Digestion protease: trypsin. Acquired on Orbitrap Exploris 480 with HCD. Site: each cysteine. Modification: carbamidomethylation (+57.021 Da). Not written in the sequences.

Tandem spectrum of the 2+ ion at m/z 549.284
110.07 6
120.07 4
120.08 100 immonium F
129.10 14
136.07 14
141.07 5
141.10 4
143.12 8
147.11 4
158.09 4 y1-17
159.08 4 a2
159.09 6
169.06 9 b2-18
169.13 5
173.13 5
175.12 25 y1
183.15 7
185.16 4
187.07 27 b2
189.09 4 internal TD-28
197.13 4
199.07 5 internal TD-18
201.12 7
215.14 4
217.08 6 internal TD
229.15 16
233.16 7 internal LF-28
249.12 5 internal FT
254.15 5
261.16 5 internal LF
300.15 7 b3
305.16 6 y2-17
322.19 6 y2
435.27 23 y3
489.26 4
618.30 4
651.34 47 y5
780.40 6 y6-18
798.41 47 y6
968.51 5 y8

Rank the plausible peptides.
  EGLFTDLFR: 99%

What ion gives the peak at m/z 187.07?
At m/z 187.07 the ion is b2, which denotes the first 2 residues (EG), charge 1+.

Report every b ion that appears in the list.
b2 and b3.